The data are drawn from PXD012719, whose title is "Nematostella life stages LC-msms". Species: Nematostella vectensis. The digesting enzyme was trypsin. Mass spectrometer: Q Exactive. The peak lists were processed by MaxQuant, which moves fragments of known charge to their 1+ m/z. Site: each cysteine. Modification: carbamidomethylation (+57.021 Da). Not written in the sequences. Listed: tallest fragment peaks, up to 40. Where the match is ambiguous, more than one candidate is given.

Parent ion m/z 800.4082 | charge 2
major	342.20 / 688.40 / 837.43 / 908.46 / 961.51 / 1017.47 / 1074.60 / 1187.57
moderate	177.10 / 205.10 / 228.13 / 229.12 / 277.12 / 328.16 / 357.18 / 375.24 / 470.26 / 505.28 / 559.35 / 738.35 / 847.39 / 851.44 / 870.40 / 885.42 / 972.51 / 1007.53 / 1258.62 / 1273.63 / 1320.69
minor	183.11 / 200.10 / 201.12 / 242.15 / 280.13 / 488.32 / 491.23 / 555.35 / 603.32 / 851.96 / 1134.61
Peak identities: y9+ (1017.47) | y11+ (1187.57) | b3+ (342.20) | b2+ (229.12) | y12+ (1258.62) | b5+ (470.26) | b12+ (1320.69) | DIAG internal (357.18) | y8+ (870.40) | IAG internal (242.15) | b10+ (1134.61) | y3+ (280.13) | a2+ (201.12)
Sequence: LDIAGIFKEFEGFGG
Certainty: very high
Mods: none | Mass error: +2.4 ppm | Share of listed intensity explained: 34% | Bonds covered: 8 of 14 | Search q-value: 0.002 | Protein: 4-hydroxy-2-oxoglutarate aldolase, mitochondrial (NEMVEDRAFT_v1g82674, A7RIM3) | Position in protein: 283-297 | Taxon: Nematostella vectensis | Measured neutral mass: 1598.802 Da | Specificity: one end was not made by the enzyme | Order not shown by the fragments: L1-D2, K8-F10, E11-G12, F13-G15